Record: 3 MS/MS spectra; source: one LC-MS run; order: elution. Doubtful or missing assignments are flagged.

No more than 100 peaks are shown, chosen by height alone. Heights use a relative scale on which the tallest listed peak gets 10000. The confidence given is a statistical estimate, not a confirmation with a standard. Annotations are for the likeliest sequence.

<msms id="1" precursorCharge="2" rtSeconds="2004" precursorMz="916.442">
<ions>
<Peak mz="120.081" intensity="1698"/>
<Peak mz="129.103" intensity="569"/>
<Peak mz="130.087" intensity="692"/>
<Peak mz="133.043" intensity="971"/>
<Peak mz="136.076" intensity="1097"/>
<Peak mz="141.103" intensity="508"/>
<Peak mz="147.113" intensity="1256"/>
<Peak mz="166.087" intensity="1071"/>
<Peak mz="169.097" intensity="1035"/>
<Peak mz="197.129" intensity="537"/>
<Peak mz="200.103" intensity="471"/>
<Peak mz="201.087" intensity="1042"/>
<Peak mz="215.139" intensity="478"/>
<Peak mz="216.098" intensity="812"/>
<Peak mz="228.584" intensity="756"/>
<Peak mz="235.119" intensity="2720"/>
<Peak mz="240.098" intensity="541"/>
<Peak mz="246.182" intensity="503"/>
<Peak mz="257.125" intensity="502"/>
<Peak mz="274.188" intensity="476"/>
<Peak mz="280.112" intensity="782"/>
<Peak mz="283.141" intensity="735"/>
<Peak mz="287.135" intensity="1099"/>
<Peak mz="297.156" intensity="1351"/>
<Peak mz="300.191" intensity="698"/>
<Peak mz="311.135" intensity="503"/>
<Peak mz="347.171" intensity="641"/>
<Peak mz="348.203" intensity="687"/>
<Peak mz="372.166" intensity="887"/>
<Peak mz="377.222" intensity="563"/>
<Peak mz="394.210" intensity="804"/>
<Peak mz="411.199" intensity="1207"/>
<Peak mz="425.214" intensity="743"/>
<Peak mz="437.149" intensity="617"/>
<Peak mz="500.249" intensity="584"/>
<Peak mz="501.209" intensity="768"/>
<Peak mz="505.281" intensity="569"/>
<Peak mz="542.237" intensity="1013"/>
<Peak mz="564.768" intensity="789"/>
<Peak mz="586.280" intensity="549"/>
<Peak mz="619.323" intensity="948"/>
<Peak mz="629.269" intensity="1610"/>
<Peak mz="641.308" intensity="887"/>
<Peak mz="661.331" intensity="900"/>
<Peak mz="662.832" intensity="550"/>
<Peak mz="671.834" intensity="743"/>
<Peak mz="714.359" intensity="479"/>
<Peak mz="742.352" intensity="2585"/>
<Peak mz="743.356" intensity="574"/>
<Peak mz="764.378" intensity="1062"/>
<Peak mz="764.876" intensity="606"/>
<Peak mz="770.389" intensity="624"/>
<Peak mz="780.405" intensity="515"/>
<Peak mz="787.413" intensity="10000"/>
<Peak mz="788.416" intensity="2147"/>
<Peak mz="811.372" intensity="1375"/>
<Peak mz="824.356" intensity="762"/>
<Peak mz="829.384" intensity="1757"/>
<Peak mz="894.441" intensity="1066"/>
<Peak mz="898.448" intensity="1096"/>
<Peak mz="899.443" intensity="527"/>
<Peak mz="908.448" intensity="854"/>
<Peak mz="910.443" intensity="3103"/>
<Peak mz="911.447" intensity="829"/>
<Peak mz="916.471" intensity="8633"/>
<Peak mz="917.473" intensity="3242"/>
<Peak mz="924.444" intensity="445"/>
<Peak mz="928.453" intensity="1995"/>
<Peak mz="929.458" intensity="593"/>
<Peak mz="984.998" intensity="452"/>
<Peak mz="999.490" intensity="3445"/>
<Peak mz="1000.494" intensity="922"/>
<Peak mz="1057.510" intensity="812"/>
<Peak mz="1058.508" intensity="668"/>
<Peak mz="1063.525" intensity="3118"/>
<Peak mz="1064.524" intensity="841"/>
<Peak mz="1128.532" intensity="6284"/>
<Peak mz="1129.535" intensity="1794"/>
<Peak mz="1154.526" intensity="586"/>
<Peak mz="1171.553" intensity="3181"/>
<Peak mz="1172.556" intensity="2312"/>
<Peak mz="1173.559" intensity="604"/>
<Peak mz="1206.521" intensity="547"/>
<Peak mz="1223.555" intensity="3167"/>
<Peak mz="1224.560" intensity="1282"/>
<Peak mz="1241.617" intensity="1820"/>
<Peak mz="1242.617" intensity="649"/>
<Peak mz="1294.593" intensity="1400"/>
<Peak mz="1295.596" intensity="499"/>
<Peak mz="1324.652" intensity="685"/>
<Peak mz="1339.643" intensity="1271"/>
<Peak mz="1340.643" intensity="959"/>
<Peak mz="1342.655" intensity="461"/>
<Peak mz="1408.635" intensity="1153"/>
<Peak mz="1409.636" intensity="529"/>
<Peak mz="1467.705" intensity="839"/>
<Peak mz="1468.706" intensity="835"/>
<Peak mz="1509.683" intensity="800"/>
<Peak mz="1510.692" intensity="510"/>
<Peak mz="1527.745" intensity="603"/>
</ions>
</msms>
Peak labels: 120.081 [F immonium] | 136.076 [Y immonium] | 166.087 [y(1)] | 235.119 [b(2)] | 347.171 [y(3)-18] | 348.203 [b(3)] | 586.280 [b(10)^2+] | 661.331 [y(6)] | 780.405 [b(7)] | 894.441 [b(8)] | 1057.510 [b(9)] | 1058.508 [b(9) 13C] | 1154.526 [b(10)-17] | 1171.553 [b(10)] | 1172.556 [b(10) 13C] | 1173.559 [b(10) 13C2] | 1339.643 [b(12)] | 1340.643 [b(12) 13C] | 1467.705 [b(13)] | 1468.706 [b(13) 13C]
First choice: PHLPSTFNYNPAQQAF
How sure: 99%
Other possibilities: none close
Calculated mass: 1830.8689 Da
Protein's organism: Homo sapiens
Order not fixed by the main ion series: P1-H2, P4-F7, P11-A12, Q14-A15

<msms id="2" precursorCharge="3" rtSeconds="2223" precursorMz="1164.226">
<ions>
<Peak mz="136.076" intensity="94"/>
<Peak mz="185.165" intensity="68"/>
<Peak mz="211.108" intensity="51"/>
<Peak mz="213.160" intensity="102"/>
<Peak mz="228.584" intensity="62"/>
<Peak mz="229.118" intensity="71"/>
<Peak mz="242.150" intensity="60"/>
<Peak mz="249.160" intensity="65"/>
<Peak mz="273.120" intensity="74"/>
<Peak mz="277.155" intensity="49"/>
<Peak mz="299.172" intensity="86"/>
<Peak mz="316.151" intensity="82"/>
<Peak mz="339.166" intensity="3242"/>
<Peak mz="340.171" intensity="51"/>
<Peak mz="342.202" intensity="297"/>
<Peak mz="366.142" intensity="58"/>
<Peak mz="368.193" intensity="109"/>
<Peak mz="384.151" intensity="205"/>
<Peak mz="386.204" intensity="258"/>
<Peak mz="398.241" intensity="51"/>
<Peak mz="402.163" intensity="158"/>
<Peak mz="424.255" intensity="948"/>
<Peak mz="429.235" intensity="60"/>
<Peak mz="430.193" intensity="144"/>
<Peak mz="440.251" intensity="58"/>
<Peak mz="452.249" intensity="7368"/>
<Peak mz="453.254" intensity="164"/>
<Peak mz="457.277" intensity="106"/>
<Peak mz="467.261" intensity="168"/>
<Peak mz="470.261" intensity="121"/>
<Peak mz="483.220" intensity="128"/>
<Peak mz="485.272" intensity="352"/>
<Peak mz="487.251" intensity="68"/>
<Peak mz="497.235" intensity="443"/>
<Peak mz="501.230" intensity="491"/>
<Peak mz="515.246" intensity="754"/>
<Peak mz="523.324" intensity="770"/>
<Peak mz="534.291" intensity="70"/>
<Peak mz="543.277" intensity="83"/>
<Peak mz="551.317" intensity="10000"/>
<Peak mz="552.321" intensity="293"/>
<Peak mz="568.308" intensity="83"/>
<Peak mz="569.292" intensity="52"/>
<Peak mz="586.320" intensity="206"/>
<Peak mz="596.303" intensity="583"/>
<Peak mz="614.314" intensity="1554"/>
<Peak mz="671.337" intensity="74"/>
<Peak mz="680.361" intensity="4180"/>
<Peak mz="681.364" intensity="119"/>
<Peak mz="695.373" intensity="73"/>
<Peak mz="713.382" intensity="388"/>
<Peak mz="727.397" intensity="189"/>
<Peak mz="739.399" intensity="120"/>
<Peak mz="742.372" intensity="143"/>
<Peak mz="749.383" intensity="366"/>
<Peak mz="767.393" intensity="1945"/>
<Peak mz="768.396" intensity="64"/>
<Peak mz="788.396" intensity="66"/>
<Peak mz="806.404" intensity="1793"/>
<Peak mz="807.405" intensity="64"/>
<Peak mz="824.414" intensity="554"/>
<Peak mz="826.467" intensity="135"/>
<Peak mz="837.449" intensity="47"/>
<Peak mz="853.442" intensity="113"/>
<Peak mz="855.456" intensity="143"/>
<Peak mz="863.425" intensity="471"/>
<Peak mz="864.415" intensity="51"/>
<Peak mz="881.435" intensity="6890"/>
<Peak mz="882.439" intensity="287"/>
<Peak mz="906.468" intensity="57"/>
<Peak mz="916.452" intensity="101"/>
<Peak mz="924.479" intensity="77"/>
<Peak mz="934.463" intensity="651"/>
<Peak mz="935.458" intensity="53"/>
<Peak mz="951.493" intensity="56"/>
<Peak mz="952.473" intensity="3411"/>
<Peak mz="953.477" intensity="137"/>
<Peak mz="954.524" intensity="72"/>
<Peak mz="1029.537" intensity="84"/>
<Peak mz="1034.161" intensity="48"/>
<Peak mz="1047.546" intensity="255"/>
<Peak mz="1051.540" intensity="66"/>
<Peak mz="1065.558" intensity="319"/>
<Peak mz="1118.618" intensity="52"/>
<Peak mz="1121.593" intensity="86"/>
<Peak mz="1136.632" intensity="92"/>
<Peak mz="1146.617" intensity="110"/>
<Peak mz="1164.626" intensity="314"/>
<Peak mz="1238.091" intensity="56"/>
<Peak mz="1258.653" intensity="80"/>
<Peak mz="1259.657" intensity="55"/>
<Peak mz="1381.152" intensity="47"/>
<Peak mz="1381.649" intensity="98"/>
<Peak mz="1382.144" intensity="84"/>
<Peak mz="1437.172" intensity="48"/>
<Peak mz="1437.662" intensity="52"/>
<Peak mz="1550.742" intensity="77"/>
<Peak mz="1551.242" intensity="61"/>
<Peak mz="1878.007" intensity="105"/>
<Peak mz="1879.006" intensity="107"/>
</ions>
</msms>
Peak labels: none
First choice: no peptide assigned

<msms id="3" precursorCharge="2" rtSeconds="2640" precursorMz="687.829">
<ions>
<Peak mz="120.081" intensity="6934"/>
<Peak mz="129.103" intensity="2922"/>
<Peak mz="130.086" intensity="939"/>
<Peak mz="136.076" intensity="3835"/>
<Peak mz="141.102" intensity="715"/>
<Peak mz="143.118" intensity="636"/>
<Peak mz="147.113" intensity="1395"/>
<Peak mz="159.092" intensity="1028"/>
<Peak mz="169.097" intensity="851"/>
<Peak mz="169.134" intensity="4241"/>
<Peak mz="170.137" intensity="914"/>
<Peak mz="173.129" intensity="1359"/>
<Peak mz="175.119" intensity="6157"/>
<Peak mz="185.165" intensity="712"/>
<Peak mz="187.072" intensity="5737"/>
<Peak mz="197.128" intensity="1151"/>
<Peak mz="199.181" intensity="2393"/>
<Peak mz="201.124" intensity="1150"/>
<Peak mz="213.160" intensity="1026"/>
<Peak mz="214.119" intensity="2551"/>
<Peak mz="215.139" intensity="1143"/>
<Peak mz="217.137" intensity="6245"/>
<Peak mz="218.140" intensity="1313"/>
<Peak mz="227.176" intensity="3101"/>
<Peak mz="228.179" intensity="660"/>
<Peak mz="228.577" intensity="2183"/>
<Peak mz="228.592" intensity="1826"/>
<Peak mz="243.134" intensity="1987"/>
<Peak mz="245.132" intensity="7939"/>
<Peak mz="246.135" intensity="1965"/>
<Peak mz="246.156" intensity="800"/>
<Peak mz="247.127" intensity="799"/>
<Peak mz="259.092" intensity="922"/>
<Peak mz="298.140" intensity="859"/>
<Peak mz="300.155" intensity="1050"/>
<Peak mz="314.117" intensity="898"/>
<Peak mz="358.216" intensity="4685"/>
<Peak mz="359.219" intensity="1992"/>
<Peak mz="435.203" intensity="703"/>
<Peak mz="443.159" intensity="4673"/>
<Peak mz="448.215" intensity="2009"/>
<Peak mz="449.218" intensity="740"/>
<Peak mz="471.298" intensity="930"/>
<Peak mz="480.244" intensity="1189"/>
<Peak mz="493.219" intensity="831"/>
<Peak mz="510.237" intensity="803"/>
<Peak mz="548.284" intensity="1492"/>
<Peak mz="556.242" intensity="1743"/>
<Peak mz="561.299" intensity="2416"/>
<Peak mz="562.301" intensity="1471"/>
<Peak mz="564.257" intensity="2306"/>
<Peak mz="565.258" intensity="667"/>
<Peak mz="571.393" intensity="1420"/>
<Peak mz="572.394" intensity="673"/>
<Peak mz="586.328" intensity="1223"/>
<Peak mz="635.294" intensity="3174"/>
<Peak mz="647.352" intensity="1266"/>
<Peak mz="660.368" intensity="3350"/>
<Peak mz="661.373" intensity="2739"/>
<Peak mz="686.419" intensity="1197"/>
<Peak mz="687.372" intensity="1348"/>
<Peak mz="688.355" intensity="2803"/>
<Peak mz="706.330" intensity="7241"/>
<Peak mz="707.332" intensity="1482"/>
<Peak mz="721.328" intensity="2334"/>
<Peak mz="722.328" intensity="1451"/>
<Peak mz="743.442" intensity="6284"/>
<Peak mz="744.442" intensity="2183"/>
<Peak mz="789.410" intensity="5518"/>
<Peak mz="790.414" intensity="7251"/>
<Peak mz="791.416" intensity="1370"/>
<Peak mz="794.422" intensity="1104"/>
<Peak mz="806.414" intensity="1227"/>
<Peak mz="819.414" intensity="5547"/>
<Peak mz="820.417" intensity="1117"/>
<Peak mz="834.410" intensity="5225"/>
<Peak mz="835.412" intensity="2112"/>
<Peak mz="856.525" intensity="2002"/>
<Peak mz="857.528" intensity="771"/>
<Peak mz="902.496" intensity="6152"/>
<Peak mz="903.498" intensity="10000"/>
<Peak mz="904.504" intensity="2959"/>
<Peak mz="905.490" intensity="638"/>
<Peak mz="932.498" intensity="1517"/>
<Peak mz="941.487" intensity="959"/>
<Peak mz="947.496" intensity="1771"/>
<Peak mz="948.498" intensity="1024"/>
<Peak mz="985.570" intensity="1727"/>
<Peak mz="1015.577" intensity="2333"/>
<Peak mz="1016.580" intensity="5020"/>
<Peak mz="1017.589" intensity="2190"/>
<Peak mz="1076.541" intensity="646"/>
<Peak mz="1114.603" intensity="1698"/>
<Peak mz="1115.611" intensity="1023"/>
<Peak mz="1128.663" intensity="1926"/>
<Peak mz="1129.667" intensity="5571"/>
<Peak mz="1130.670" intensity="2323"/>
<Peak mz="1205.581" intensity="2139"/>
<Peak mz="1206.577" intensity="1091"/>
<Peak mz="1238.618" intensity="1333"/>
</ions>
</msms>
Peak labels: 175.119 [y(1)] | 314.117 [b(3)] | 443.159 [b(4)] | 493.219 [y(4)] | 556.242 [b(5)] | 564.257 [y(5)] | 565.258 [y(5) 13C] | 635.294 [y(6)] | 706.330 [y(7)] | 707.332 [y(7) 13C] | 819.414 [y(8)] | 820.417 [y(8) 13C] | 932.498 [y(9)]
First choice: C[Pyro-carbamidomethyl]LGELLAAAC[Carbamidomethyl]ASR
How sure: 70%
Other possibilities: none close

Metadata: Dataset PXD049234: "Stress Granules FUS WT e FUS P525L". The sample under study is from Homo sapiens. The study characterises the protein content of stress granules in a neural human cell model carrying wild-type FUS or the ALS-linked FUS P525L mutant. Stress granules induced by arsenite were immunoprecipitated through GFP-tagged G3BP1, with beads-only controls, in triplicate. Experimental condition: material: stress granule immunoprecipitate; genotype: FUS P525L; treatment: anti-GFP pull-down (GFP-G3BP1); stress: sodium arsenite 0.5 mM. Digestion enzyme: trypsin. These are HCD spectra acquired on Orbitrap Exploris 480.